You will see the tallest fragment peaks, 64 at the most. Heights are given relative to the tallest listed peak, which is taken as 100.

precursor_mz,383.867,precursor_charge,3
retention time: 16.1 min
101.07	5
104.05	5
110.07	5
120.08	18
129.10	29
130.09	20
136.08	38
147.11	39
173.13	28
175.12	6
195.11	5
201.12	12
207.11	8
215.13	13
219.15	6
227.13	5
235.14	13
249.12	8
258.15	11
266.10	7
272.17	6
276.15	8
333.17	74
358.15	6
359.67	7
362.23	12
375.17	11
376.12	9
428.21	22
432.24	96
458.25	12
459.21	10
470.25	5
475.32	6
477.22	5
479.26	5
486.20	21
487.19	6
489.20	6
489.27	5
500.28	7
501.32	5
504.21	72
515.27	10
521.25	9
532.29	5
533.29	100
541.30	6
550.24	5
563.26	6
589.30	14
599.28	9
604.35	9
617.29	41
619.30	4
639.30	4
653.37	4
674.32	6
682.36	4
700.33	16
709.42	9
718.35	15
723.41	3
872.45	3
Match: KMDEITVGEK
Reliability: 99%
Alternatives: none close
Mods: none | Formula: C48H84N12O18S | Share of listed intensity explained: 66% | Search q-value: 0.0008 | Measured neutral mass: 1148.579 Da
Identified fragments: 147.11 is y1 +K; 276.15 is y2 +E; 333.17 is y3 +G; 432.24 is y4 +V; 533.29 is y5 +T; 375.17 is b3 +KMD; 504.21 is b4 +E; 617.29 is b5 +I; 718.35 is b6 +T; 359.67 is b6++; 129.10 is y1-H2O; 130.09 is y1-NH3; 258.15 is y2-H2O; 486.20 is b4-H2O; 487.19 is b4-NH3; 599.28 is b5-H2O; 700.33 is b6-H2O; 589.30 is a5; 173.13 is internal-TV-CO; 201.12 is internal-TV; 376.12 is internal-MDE; 489.20 is internal-MDEI; 104.05 is immonium M

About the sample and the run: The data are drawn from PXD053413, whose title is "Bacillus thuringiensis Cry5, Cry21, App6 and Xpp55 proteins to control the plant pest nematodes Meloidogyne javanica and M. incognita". Sample source (organism): Bacillus thuringiensis. Proteins were cut into peptides with trypsin. Mass spectrometer used: TripleTOF 6600.